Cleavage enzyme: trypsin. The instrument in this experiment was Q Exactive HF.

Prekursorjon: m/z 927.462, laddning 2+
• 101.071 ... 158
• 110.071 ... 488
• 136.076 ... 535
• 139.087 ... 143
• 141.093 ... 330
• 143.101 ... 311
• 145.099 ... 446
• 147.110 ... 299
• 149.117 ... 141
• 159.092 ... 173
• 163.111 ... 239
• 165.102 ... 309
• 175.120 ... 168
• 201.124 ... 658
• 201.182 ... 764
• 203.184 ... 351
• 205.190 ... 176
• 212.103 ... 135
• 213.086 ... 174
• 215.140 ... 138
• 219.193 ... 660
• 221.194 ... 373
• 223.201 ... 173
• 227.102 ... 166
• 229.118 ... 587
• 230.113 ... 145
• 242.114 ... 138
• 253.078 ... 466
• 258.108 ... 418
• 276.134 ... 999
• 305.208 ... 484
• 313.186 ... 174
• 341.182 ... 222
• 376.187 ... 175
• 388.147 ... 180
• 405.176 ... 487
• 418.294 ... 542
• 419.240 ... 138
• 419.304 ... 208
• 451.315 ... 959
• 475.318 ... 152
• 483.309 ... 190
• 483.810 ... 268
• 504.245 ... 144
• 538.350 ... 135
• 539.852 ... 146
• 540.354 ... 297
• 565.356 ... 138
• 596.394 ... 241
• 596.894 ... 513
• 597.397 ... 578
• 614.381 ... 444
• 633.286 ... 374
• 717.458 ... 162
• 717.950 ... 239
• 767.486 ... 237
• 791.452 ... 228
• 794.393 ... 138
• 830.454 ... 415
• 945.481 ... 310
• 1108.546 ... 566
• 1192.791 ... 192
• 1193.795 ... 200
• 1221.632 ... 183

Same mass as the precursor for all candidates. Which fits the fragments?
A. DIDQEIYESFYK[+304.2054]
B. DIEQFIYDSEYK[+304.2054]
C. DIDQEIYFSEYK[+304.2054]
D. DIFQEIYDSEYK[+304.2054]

D: DIFQEIYDSEYK[+304.2054]. Matching b and y ions: 3 for A, 8 for B, 4 for C and 10 for D.

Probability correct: 0.99
Annotated peaks:
| m/z | ion |
|---|---|
| 451.315 | y1 |
| 201.124 | a2 |
| 229.118 | b2 |
| 1108.546 | y6 |
| 136.076 | immonium Y |
| 405.176 | int FQE |
| 614.381 | y2 |
| 830.454 | y4 |
| 633.286 | b5 |
| 945.481 | y5 |
| 1221.632 | y7 |
| 376.187 | b3 |
| 101.071 | immonium Q |
| 504.245 | b4 |